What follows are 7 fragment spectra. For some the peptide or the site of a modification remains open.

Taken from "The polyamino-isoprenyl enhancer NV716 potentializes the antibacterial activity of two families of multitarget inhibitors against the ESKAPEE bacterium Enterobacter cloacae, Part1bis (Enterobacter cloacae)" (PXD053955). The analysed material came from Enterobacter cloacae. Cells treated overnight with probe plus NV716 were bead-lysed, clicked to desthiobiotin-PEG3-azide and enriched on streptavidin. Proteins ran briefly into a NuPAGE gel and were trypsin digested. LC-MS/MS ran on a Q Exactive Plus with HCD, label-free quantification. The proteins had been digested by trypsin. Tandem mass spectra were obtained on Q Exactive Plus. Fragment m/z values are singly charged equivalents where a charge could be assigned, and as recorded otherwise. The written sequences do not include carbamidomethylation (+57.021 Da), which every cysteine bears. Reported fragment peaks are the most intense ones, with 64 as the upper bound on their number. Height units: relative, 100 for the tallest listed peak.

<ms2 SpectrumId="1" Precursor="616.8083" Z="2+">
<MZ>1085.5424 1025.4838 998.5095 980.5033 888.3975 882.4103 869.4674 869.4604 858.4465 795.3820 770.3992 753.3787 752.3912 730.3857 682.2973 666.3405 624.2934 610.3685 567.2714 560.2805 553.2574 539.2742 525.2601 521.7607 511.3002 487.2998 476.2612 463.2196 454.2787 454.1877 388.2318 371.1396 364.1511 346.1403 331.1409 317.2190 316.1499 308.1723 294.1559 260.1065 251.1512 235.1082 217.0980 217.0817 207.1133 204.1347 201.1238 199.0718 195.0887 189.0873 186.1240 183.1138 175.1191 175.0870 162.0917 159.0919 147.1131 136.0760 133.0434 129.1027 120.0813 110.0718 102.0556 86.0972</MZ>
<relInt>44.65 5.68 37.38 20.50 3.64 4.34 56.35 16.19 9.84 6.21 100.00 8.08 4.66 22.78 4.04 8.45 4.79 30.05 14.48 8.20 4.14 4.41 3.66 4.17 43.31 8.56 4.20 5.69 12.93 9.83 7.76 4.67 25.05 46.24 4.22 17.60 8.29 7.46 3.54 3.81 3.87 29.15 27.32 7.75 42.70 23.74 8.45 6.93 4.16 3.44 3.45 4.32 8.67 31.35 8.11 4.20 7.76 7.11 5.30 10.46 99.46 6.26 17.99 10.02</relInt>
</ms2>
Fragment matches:
ion	m/z
imm. L/I	86.0972
imm. E	102.0556
imm. H	110.0718
imm. F	120.0813
y1-18	129.1027
imm. C(cam)	133.0434
y1	147.1131
y2-18	186.1240
int(SE-28)	189.0873
int(GH)	195.0887
int(SE-18)	199.0718
y2	204.1347
a2	207.1133
int(SE)	217.0817
b2-18	217.0980
b2	235.1082
int(HL)	251.1512
int(VC)	260.1065
int(VGH)	294.1559
int(GHL)	308.1723
int(SEV)	316.1499
y3	317.2190
b3-18	346.1403
b3	364.1511
int(CVGH)	454.1877
y4	454.2787
b4	463.2196
y5	511.3002
y6	610.3685
y7-17	753.3787
y7	770.3992
y8	869.4674
y9-18	980.5033
y9	998.5095
y10	1085.5424
Candidate: FSEVCVGHLGK (99%)
Precursor mass error: +0.1 ppm; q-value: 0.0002; Residues the ladder does not order: none

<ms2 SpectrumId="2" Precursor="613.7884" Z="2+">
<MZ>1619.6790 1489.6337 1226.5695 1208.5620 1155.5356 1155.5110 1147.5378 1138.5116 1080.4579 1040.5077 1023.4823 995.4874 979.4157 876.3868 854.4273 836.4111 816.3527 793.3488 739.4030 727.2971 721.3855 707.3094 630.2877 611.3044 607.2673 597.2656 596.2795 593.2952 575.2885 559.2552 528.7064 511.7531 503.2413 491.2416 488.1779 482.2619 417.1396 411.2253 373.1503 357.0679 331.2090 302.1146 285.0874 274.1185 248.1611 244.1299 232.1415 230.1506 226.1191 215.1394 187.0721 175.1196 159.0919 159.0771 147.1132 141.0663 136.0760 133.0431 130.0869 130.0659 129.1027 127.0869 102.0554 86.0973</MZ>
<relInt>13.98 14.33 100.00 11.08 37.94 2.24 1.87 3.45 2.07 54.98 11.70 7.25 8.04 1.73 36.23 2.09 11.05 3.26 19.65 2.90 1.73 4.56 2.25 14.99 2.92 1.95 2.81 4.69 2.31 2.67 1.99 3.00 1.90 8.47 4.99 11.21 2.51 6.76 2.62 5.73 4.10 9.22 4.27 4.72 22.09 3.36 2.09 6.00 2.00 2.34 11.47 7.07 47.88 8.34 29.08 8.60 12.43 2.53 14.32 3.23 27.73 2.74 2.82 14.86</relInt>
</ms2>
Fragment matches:
ion	m/z
imm. E	102.0554
y1-18	129.1027
y1-17	130.0869
imm. Y	136.0760
y1	147.1132
a2	159.0771
imm. W	159.0919
b2	187.0721
y2-18	230.1506
int(DK)	244.1299
y2	248.1611
int(DW-28)	274.1185
int(DW)	302.1146
b3	373.1503
y3	411.2253
int(DWD)	417.1396
y4	482.2619
b4	488.1779
y8-18(2+)	511.7531
int(WDKE)	559.2552
y5-18	593.2952
y5	611.3044
y6-18	721.3855
y6	739.4030
b7	816.3527
y7-18	836.4111
y7	854.4273
b8	979.4157
y8-17	1023.4823
y8	1040.5077
b9	1080.4579
y9-17	1138.5116
y9	1155.5356
precursor	1226.5695
Candidate: ADWDKEAYTK (99%)
Precursor mass error: +0.6 ppm; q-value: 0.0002; Residues the ladder does not order: none

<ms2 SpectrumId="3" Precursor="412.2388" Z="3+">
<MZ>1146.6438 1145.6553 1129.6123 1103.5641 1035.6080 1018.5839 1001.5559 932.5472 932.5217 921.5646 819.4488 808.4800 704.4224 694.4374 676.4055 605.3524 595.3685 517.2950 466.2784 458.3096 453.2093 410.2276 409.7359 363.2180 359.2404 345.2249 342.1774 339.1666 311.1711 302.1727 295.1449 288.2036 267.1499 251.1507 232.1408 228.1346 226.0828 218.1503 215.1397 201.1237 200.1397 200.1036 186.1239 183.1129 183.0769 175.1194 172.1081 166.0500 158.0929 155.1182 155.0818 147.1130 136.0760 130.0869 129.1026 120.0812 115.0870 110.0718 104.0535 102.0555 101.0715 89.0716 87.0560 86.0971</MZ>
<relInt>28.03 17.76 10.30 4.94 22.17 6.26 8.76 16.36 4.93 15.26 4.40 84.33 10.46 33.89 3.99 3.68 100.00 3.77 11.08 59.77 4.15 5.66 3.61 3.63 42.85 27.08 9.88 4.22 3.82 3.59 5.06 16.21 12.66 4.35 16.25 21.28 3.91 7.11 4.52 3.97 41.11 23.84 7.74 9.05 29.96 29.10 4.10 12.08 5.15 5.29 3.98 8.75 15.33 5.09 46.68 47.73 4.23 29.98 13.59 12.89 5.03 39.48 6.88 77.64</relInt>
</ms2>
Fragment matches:
ion	m/z
imm. L/I	86.0971
imm. N	87.0560
imm. Q	101.0715
imm. H	110.0718
y1-17	158.0929
a2	172.1081
y1	175.1194
b2-17	183.0769
b2	200.1036
int(NI-28)	200.1397
int(NI)	228.1346
y2	232.1408
int(HL)	251.1507
int(NIN)	342.1774
y3	345.2249
y4	458.3096
y5	595.3685
y6	694.4374
y7	808.4800
y8	921.5646
y9-17	1018.5839
y9	1035.6080
y10-17	1146.6438
Candidate: AQNINVHLIGR (99%)
Precursor mass error: +0.3 ppm; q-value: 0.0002; Residues the ladder does not order: A1-Q2

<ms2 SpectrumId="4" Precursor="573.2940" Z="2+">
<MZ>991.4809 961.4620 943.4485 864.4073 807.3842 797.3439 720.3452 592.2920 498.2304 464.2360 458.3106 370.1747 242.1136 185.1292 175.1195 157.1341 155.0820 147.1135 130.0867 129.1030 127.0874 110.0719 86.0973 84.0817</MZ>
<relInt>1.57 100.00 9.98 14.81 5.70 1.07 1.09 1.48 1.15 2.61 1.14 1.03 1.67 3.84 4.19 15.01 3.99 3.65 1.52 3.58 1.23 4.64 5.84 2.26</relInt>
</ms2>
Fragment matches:
ion	m/z
imm. K-17	84.0817
imm. L/I	86.0973
int(PG-28)	127.0874
y1-18	129.1030
y1-17	130.0867
y1	147.1135
int(PG)	155.0820
a2	157.1341
b2	185.1292
int(PGS)	242.1136
int(PGSQ)	370.1747
y4	464.2360
int(PGSQQ)	498.2304
y5	592.2920
y6	720.3452
y7	807.3842
y8	864.4073
y9-18	943.4485
y9	961.4620
Candidate: ALPGSQQSTEK (99%)
Precursor mass error: +0.9 ppm; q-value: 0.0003; Residues the ladder does not order: A1-L2, S8-E10

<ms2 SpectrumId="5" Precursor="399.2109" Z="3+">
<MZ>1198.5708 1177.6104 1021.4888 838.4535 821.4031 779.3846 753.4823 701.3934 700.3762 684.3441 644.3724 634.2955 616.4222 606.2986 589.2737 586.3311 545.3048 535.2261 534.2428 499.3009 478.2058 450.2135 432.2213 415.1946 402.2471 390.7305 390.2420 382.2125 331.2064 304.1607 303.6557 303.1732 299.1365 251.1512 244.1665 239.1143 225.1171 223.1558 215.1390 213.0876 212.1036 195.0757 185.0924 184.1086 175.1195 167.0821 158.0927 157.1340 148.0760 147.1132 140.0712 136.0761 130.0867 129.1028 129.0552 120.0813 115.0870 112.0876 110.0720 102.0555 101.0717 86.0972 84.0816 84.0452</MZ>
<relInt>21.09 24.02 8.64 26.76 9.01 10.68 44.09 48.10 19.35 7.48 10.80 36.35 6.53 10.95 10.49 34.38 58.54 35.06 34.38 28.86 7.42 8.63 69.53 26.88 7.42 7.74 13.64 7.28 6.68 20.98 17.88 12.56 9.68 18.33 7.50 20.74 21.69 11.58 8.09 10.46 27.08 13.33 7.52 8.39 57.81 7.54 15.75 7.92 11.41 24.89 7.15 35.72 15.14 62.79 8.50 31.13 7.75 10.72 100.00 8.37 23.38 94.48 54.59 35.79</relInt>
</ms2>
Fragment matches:
ion	m/z
imm. E-18	84.0452
imm. L/I	86.0972
a1	101.0717
imm. E	102.0555
imm. H	110.0720
imm. R-17	112.0876
y1-17	158.0927
y1	175.1195
b2-18	212.1036
b2-17	213.0876
b4-18(2+)	239.1143
y2	304.1607
y3-17	415.1946
y3	432.2213
b4-17	478.2058
b5-18	534.2428
b5-17	535.2261
y4	545.3048
b6-17	634.2955
y5	644.3724
y6	701.3934
y7	838.4535
Candidate: QTQHGVIQER (65%); else QTQHGVLQER (35%)
These differ only by I and L, which have the same mass.

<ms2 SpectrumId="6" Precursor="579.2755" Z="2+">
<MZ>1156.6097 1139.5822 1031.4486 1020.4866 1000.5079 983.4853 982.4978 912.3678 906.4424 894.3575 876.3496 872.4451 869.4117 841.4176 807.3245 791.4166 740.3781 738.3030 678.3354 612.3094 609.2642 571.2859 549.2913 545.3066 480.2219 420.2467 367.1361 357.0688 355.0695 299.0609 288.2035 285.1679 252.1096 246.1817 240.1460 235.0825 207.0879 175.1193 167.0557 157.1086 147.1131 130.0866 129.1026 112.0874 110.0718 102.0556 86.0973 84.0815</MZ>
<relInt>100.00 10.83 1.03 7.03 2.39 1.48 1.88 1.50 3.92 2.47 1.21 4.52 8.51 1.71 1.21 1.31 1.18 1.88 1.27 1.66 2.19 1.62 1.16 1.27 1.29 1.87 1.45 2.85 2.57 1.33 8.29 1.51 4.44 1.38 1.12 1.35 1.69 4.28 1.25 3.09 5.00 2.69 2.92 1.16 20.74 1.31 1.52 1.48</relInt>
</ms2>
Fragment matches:
ion	m/z
imm. K-17	84.0815
imm. L/I	86.0973
imm. E	102.0556
imm. H	110.0718
y1-18	129.1026
y1-17	130.0866
y1	147.1131
b2-17	235.0825
y2	246.1817
b2	252.1096
b3	367.1361
y4	420.2467
b4	480.2219
y5	549.2913
b5	609.2642
y6	678.3354
b6	738.3030
y7	791.4166
b7-18	807.3245
b8-18	894.3575
y8	906.4424
b8	912.3678
y9	1020.4866
Candidate: HNDIEESSVK (99%)
Precursor mass error: +0.4 ppm; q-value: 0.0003; Residues the ladder does not order: none

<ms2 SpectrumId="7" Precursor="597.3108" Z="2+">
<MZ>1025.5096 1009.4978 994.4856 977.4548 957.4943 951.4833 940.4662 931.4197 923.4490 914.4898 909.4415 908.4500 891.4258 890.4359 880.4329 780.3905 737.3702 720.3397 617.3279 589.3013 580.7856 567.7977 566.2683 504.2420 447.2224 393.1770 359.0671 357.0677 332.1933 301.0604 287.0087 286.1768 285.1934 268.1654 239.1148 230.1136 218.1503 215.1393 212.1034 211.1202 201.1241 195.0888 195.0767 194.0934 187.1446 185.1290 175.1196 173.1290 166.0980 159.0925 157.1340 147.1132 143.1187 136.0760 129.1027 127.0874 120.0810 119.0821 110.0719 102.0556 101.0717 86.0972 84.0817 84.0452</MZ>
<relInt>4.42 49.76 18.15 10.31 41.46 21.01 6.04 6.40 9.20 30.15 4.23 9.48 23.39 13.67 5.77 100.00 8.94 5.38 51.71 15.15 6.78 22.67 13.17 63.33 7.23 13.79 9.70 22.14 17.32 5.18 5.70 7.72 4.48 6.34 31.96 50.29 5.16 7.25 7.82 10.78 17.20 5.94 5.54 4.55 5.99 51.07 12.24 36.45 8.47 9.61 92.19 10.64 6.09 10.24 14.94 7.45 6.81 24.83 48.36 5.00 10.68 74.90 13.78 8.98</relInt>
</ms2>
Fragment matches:
ion	m/z
imm. Q-17	84.0452
imm. K-17	84.0817
imm. L/I	86.0972
imm. Q	101.0717
y1-18	129.1027
imm. Y	136.0760
y1	147.1132
a2	157.1340
b2	185.1290
int(IT-28)	187.1446
y2-17	201.1241
int(TQ-18)	212.1034
int(IT)	215.1393
y2	218.1503
int(TQ)	230.1136
b3-18	268.1654
b3	286.1768
y3	332.1933
int(TQY)	393.1770
y4	447.2224
y5	504.2420
y6	617.3279
y7	780.3905
y8-18	890.4359
y8-17	891.4258
y8	908.4500
y9	1009.4978
Candidate: AITQYIGDNAK (99%)
Precursor mass error: -1.5 ppm; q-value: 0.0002; Residues the ladder does not order: A1-I2